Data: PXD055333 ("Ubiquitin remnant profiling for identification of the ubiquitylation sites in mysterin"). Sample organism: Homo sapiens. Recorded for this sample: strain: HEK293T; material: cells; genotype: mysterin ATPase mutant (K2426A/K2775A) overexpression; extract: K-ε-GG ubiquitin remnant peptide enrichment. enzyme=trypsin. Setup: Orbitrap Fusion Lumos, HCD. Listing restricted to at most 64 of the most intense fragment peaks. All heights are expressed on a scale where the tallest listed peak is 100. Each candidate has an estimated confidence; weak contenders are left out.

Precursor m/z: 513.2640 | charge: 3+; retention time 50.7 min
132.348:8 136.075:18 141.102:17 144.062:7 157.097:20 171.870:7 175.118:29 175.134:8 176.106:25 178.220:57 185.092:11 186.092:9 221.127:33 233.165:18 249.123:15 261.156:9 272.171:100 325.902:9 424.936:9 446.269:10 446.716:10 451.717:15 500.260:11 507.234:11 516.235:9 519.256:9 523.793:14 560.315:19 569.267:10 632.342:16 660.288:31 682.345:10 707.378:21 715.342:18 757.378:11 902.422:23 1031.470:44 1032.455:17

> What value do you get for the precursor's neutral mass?
1536.770 Da, i.e. (m/z − 1.00728) × 3.

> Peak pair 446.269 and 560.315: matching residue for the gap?
The residue matching the gap of 114.046 is asparagine (N), residue mass 114.043.

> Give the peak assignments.
* 136.08 = immonium Y
* 157.10 = a2
* 175.12 = y1
* 185.09 = b2
* 446.27 = y4
* 523.79 = y8++
* 560.32 = y5
* 682.35 = b12++
* 707.38 = y6

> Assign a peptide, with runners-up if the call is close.
SPYSGPK(gg)FNSAIR - confident

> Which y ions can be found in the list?
y1, y4, y5, y6 and y8.